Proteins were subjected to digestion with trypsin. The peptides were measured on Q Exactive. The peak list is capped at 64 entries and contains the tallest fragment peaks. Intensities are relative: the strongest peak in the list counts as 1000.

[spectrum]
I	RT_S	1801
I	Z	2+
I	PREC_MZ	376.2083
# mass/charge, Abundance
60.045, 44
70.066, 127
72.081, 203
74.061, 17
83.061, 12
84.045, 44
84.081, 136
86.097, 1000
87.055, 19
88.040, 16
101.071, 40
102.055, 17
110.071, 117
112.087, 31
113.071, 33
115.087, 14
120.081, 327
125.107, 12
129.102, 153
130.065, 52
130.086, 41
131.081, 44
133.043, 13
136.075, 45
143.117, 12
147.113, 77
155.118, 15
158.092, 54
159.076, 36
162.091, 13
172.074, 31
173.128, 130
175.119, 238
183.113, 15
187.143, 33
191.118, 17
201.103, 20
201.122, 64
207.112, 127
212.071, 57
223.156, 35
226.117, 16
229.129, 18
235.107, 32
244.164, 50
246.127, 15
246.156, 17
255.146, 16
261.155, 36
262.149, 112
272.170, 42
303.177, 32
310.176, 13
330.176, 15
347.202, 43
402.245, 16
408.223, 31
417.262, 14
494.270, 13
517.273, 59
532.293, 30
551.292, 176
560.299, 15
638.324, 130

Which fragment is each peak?
  175.12 y(1)
  246.16 y(2)
  347.20 y(3)
  494.27 y(4)
  551.29 y(5)
  638.32 y(6)
  201.12 b(2)
  158.09 y(1)-NH3
  229.13 y(2)-NH3
  330.18 y(3)-NH3
  183.11 b(2)-H2O
  173.13 a(2)
  60.05 Imm-S
  74.06 Imm-T
  86.10 Imm-L/I
  112.09 Imm-R-NH3
  120.08 Imm-F

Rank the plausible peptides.
LSGFTAR, secure